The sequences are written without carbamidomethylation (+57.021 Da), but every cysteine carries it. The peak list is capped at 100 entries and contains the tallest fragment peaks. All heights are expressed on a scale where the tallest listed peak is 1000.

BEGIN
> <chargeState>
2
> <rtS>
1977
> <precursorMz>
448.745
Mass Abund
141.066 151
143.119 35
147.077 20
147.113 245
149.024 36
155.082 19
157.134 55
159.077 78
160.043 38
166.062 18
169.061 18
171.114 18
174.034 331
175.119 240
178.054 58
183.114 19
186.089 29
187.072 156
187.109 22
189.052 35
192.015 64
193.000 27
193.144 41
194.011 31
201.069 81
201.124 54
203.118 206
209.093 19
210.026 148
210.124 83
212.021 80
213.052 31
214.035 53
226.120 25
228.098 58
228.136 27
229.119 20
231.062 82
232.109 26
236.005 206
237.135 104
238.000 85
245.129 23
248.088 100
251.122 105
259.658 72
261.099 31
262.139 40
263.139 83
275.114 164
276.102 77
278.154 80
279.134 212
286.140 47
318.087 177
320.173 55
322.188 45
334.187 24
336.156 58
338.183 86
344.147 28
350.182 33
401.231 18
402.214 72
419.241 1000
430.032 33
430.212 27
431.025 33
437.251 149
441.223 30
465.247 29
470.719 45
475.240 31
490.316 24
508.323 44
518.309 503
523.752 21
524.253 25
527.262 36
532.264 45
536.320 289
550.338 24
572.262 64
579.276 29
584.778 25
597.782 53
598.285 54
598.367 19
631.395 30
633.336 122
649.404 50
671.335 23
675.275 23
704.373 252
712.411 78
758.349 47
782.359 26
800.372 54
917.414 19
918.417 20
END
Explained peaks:
419.24	b4-H2O
518.31	b5-H2O
536.32	b5
437.25	b4
237.14	b2
248.09	y2
338.18	b3
210.12	b4-H2O²⁺
231.06	y2-NH3
259.66	b5-H2O²⁺
320.17	b3-H2O
649.40	b6
508.32	a5
631.40	b6-H2O
344.15	y3-NH3
Possible identities:
  VHTVVIND - 95%
Molecular formula: C39H65N11O13
Explained intensity: 33%
Cleavages seen: 5 of 7
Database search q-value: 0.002
Source protein: Photosystem II CP47 reaction center protein (psbB, P37255)
Residues: 8-15

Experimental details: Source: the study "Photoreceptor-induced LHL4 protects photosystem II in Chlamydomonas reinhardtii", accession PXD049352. Derived from Chlamydomonas reinhardtii. Proteins were subjected to digestion with trypsin. The mass spectrometer was Orbitrap Exploris 480.